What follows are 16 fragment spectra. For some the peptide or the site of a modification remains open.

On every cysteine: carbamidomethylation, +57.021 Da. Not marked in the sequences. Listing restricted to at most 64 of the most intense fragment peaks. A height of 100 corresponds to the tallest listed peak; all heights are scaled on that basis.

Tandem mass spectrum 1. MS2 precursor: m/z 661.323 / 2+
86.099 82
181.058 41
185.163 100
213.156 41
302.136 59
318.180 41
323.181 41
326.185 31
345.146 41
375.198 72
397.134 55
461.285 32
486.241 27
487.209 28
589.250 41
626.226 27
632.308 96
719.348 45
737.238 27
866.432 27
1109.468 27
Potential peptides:
* VIENFSGAEGGNK (90%)
Formula: C56H88N16O21; Explained intensity: 50%
Explained peaks: L/I immonium 86.099; a2+ 185.163; b2+ 213.156; y3+ 318.180; y4+ 375.198; y5-NH3+ 487.209; y7+ 632.308; y11+ 1109.468

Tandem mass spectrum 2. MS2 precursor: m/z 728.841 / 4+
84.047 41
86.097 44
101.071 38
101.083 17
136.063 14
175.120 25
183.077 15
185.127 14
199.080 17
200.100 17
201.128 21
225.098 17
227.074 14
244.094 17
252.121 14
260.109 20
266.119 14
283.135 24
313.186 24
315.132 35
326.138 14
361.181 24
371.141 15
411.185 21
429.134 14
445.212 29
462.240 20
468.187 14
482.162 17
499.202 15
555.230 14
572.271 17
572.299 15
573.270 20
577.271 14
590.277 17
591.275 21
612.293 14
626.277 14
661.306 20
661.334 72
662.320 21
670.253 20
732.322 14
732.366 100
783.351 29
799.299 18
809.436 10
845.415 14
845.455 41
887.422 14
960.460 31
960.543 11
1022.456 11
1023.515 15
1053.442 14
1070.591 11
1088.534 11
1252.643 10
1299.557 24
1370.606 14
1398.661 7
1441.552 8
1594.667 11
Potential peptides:
* LAQMQQLSHQSDDEAAAQDLAAQTGER (90%)
Formula: C117H190N38O47S; Explained intensity: 42%
Explained peaks: L/I immonium 86.097; Q immonium 101.071; y1+ 175.120; b2+ 185.127; b3+ 313.186; internal AQD 315.132; y3+ 361.181; y4-NH3+ 445.212; internal HQSD 468.187; y5-H2O+ 572.271; y5-NH3+ 573.270; y6+ 661.334; y7+ 732.366; y8+ 845.455; y9+ 960.460; y10+ 1088.534; b14-NH3+ 1594.667

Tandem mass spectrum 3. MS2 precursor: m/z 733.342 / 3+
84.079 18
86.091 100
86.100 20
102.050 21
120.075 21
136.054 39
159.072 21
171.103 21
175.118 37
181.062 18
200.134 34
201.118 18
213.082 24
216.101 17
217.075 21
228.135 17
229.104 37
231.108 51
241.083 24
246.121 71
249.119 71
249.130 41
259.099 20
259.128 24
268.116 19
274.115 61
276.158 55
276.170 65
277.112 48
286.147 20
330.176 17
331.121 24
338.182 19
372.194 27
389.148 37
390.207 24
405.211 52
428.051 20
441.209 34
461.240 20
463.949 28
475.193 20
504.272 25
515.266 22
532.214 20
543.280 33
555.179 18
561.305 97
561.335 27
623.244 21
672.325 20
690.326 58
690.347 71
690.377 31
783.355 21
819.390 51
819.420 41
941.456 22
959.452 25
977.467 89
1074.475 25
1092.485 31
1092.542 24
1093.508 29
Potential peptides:
* EFICIDTGGIDGTEEGVETR (99%)
Formula: C91H144N24O37S; Explained intensity: 41%
Explained peaks: y1+ 175.118; internal TGG 216.101; internal GGI 228.135; a2+ 249.119; y2+ 276.170; b3-H2O+ 372.194; internal CID 389.148; b3+ 390.207; y3+ 405.211; y4+ 504.272; b4-H2O+ 532.214; y5-H2O+ 543.280; y5+ 561.305; y6-H2O+ 672.325; y19+++ 690.326; y6+ 690.347; y7+ 819.390; y9-H2O+ 959.452; y9+ 977.467; y10-H2O+ 1074.475; y10+ 1092.485

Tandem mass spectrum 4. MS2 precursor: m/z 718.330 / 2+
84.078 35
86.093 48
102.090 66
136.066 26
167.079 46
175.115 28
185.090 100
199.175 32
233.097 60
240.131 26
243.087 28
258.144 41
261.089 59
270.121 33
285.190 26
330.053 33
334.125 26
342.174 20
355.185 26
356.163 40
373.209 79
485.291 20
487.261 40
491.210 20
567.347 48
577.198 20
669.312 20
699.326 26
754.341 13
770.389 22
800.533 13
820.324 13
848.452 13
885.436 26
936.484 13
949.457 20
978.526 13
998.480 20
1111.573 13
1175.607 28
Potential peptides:
* EMLLDAM(ox)ENPEK (90%)
Formula: C59H98N14O23S2; Explained intensity: 28%
Explained peaks: a2+ 233.097; y2-H2O+ 258.144; b2+ 261.089; b3-H2O+ 356.163; y3+ 373.209; b4+ 487.261; y6-CH4SO+ 699.326; y9-CH4SO+ 998.480

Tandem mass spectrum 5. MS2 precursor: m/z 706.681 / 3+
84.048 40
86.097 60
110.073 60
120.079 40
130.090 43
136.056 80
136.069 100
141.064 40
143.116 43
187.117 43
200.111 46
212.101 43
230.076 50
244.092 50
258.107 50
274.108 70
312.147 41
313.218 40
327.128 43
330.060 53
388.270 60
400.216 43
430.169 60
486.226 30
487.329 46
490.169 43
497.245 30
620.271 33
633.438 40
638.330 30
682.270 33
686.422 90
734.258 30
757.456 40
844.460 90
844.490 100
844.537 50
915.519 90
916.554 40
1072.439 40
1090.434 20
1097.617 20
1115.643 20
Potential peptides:
* VSDAASNDNESLASAAQVAGLK (90%)
Formula: C86H144N26O36; Explained intensity: 27%
Explained peaks: L/I immonium 86.097; internal DAA 258.107; y5+ 487.329; y7+ 686.422; y8+ 757.456; y9+ 844.490; y10+ 915.519; b11-H2O+ 1072.439; b11+ 1090.434; y12-H2O+ 1097.617; y12+ 1115.643

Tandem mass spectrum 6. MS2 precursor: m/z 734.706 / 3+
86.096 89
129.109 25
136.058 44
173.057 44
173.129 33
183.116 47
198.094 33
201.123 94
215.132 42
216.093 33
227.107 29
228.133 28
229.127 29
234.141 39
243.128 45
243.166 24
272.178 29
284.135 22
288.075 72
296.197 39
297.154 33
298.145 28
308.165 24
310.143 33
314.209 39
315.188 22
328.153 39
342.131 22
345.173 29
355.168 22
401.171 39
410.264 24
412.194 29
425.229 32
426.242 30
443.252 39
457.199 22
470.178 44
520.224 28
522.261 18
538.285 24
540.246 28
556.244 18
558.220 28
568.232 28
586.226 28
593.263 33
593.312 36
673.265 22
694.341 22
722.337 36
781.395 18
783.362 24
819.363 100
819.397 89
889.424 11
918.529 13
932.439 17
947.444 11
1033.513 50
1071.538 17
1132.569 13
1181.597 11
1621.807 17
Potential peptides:
* DGDISILELNVTLPETEESK (90%)
Formula: C94H156N22O38; Explained intensity: 20%
Explained peaks: L/I immonium 86.096; b2+ 173.057; y2+ 234.141; y3-H2O+ 345.173; b4+ 401.171; y7+ 819.363; y8+ 932.439; y9+ 1033.513; y10+ 1132.569

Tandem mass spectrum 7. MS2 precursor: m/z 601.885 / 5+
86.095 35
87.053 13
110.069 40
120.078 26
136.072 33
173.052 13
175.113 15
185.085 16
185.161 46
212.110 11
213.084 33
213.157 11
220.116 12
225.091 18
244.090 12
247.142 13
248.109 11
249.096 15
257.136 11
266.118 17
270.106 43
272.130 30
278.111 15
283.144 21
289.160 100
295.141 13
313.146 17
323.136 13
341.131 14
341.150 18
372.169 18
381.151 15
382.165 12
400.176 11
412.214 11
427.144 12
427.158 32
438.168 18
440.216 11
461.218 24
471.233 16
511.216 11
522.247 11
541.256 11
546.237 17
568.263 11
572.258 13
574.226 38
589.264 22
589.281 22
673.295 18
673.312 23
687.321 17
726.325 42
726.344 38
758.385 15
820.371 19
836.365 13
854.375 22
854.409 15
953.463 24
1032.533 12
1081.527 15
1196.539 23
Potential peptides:
* VLSDSHFVFYNNTTSPDGAVQHQGDNR (90%)
Formula: C129H189N39O45; Explained intensity: 44%
Explained peaks: L/I immonium 86.095; H immonium 110.069; F immonium 120.078; b2+ 213.157; internal DGA 244.090; internal PDG 270.106; y2+ 289.160; y5++ 295.141; internal SHF 372.169; internal SDSH 427.158; internal PDGAV 440.216; y4+ 461.218; internal SHFV 471.233; y10++ 541.256; y5+ 589.264; b10-H2O++ 589.281; y6+ 726.325; y7-H2O+ 836.365; y7+ 854.375; y8+ 953.463; b9+ 1032.533; y10+ 1081.527; y11+ 1196.539

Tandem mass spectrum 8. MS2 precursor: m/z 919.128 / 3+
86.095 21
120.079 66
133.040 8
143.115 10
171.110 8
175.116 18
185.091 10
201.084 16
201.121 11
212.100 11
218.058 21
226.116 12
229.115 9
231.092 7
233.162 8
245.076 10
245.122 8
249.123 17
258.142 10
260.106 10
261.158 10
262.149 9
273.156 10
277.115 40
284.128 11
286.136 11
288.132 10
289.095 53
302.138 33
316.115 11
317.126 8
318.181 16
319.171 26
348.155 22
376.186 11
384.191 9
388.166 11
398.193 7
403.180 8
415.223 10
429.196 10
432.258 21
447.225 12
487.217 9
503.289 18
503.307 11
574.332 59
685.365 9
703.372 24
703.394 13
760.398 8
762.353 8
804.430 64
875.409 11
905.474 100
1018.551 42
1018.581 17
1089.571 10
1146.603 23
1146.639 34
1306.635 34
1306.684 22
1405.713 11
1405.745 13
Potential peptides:
* GLFEAEDLFASAVVCGALTTEAALGSR (99%)
Formula: C120H191N31O41S; Explained intensity: 74%
Explained peaks: L/I immonium 86.095; F immonium 120.079; a2+ 143.115; b2+ 171.110; y1+ 175.116; internal CG 218.058; internal LF-CO 233.162; internal ED 245.076; y2-NH3+ 245.122; internal FE-CO 249.123; internal SAV 258.142; internal VC 260.106; internal LF 261.158; y2+ 262.149; internal FE 277.115; internal CGA 289.095; internal AED 316.115; internal VCG 317.126; b3+ 318.181; y3+ 319.171; internal FEA 348.155; internal DLF 376.186; internal VCGA 388.166; internal TTEA 403.180; y4-NH3+ 415.223; internal AEDL 429.196; y4+ 432.258; b4+ 447.225; y5+ 503.289; y6+ 574.332; y7-H2O+ 685.365; y7+ 703.372; y8+ 804.430; b8+ 875.409; y9+ 905.474; y10+ 1018.551; y11+ 1089.571; y12+ 1146.603; y13+ 1306.635; y14+ 1405.713

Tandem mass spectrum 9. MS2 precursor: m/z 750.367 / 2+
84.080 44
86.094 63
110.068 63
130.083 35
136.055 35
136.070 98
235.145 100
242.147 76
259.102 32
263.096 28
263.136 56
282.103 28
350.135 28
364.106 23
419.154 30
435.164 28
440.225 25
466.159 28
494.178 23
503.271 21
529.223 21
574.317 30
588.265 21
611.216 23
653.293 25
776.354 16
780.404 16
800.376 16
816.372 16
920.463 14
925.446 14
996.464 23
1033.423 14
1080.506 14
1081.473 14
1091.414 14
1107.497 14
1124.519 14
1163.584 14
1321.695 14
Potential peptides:
* VYLQCFDANELK (90%)
Formula: C67H102N16O21S; Explained intensity: 28%
Explained peaks: K-NH3 immonium 84.080; L/I immonium 86.094; a2+ 235.145; b2+ 263.136; y5+ 574.317; y8+ 996.464; y9-NH3+ 1107.497; y9+ 1124.519

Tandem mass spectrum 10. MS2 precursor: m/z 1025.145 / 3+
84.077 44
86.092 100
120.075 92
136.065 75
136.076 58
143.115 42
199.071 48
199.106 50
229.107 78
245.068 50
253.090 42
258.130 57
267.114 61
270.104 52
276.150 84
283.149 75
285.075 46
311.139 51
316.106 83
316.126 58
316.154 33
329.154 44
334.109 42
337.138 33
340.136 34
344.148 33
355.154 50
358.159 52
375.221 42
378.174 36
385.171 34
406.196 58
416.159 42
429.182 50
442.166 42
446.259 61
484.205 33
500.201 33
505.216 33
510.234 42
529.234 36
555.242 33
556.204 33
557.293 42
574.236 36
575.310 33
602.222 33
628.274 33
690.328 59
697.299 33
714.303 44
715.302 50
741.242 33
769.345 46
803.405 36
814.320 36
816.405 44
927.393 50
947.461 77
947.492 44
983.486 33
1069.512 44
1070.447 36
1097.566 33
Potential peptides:
* GIMEGEYDHLPEQAFYM(ox)VGSIDEAVEK (75%)
* GIM(ox)EGEYDHLPEQAFYMVGSIDEAVEK (15%)
The peaks do not settle the modification site.
Explained peaks (first sequence): Y immonium 136.076; a2+ 143.115; y2+ 276.150; y3+ 375.221; y4+ 446.259; y5-H2O+ 557.293; y5+ 575.310; y6+ 690.328; y7+ 803.405; y9+ 947.461

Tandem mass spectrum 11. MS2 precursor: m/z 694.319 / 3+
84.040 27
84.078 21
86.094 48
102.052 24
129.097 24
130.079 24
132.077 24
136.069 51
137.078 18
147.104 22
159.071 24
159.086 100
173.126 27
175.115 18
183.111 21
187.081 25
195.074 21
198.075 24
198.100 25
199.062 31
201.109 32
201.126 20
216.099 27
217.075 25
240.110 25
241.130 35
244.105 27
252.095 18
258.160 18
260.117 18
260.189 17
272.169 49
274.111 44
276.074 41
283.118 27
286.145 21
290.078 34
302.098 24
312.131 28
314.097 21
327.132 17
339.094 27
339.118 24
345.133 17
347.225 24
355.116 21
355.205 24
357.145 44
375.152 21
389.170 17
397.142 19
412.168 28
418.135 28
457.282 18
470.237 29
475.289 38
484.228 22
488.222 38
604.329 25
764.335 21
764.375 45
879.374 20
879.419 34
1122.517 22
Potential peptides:
* LSATDWVEGGWDCEQSIK (90%)
Formula: C90H133N23O32S; Explained intensity: 16%
Explained peaks: L/I immonium 86.094; a2+ 173.126; b2-H2O+ 183.111; b2+ 201.126; y3+ 347.225; y4-H2O+ 457.282; y4+ 475.289; y5+ 604.329; y6+ 764.375; y7+ 879.374

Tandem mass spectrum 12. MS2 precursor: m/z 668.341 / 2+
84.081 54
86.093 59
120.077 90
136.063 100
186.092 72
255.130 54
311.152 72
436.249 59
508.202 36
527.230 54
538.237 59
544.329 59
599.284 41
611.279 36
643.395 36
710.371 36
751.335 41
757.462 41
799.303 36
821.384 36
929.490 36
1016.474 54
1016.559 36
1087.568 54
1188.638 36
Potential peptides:
* FTASGDNVAQLGR (90%)
Formula: C56H90N18O20; Explained intensity: 14%
Explained peaks: y5+ 544.329; y6+ 643.395; y9+ 929.490; y11+ 1087.568

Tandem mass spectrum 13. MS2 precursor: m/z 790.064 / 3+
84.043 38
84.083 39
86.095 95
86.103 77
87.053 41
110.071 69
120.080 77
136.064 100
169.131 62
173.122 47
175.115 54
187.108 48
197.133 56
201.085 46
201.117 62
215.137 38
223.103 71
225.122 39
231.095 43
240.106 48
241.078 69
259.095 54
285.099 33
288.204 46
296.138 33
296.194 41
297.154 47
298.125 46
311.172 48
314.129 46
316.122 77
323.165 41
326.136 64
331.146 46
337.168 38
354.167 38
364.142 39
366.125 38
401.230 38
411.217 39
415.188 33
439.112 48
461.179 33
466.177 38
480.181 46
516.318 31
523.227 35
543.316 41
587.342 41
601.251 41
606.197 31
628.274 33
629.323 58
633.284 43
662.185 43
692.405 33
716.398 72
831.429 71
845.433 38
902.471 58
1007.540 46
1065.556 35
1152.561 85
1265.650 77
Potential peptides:
* EEIFGPVMSILSYADEAEVIR (90%)
Formula: C106H166N24O35S; Explained intensity: 26%
Explained peaks: L/I immonium 86.095; F immonium 120.080; a2+ 231.095; b2-H2O+ 241.078; b2+ 259.095; y2+ 288.204; b3-H2O+ 354.167; y4+ 516.318; y6+ 716.398; y7+ 831.429; y8+ 902.471; y10+ 1152.561; y11+ 1265.650

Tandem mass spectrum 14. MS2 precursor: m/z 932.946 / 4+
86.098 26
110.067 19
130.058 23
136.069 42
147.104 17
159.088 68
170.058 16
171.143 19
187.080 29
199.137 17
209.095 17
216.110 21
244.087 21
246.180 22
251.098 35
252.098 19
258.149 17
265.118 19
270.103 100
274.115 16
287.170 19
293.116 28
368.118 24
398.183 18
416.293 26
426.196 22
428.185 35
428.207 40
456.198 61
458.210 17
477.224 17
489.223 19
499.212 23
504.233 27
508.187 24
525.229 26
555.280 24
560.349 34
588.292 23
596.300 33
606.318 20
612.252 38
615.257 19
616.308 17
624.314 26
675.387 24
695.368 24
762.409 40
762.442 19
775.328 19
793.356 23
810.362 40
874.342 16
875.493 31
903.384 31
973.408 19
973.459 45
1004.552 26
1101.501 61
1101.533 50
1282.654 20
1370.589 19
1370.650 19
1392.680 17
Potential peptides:
* VVSSNHADYQPGDWVLGYSGWQDYELSDGSGLVK (90%)
Formula: C167H238N42O56; Explained intensity: 23%
Explained peaks: L/I immonium 86.098; y2+ 246.180; y4+ 416.293; y6+ 560.349; b6+ 624.314; y8+ 762.409; b8-NH3+ 793.356; b8+ 810.362; y9+ 875.493; b9+ 973.459; b10+ 1101.501; b13+ 1370.589; y13-H2O+ 1392.680

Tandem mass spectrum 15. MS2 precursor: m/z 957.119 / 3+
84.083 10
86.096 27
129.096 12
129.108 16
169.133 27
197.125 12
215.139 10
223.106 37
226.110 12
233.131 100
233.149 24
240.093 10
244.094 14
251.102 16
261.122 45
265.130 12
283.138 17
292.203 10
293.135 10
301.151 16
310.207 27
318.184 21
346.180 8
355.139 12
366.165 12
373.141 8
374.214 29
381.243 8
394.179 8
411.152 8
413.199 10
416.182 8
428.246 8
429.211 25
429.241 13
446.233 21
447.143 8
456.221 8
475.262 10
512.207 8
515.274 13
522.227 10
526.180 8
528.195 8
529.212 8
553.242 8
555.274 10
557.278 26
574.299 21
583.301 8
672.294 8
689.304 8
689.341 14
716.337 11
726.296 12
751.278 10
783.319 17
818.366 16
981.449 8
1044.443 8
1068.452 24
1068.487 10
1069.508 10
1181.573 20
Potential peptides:
* M(ox)ILTDGKPTVDDDTGLISYEDQQGNK (90%)
Formula: C120H193N31O48S; Explained intensity: 37%
Explained peaks: L/I immonium 86.096; a2+ 233.131; b2+ 261.122; y3-NH3+ 301.151; b3+ 374.214; y4-NH3+ 429.211; y4+ 446.233; b4+ 475.262; y5-NH3+ 557.278; y5+ 574.299; y6-NH3+ 672.294; y7+ 818.366; y9+ 1068.452

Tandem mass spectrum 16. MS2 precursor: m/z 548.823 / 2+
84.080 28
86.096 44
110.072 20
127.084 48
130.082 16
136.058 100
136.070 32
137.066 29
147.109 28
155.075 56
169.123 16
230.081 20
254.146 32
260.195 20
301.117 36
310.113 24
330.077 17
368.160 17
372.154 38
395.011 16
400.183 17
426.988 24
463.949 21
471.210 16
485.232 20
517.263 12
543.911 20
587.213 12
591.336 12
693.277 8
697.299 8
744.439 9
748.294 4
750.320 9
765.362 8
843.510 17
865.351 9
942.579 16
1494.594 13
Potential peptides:
* GPVVDNAALLK (90%)
Formula: C49H85N13O15; Explained intensity: 14%
Explained peaks: L/I immonium 86.096; internal DNA 301.117; y7+ 744.439; y8+ 843.510; y9+ 942.579

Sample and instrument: The sample comes from Klebsiella pneumoniae. The enzyme used for digestion was trypsin. The mass spectrometer was TripleTOF 5600.